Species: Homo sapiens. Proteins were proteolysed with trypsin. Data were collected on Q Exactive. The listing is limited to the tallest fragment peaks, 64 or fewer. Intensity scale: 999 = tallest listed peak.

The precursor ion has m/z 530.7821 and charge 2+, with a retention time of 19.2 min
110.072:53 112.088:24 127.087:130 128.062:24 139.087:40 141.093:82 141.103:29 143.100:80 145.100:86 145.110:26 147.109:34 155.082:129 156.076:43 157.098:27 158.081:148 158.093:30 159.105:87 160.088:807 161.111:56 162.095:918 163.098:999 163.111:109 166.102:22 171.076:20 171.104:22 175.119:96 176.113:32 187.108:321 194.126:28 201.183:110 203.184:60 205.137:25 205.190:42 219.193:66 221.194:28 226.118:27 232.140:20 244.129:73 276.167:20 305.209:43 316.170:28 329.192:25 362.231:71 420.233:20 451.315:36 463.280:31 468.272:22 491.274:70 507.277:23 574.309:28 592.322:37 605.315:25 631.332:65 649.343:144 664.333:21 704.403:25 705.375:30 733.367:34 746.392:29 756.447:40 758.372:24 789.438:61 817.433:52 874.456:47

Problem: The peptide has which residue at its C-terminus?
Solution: That is alanine (A).

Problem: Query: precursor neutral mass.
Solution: The expression (m/z − 1.00728) × 2 evaluates to 1059.550 Da.

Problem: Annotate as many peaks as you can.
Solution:
mz,ion
187.108,y2+
244.129,y3+
362.231,b1+
491.274,b2+
592.322,b3+
649.343,b4+
746.392,b5+
817.433,b6+
874.456,b7+
226.118,y3-H2O+
574.309,b3-H2O+
631.332,b4-H2O+
463.280,a2+
789.438,a6+
305.209,whole tag

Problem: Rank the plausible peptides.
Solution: [+304.2054]-GETGPAGPA (confident, 99%)

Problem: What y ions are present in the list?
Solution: y2 and y3.

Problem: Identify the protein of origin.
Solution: Collagen alpha-1(I) chain (COL1A1, P02452), residues 1067 to 1075; it is shared, with other genes numbering 1.

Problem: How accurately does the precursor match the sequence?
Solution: Using the theoretical m/z of 530.7824, one obtains an error of -0.7 ppm.

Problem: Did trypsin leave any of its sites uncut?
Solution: Zero missed sites.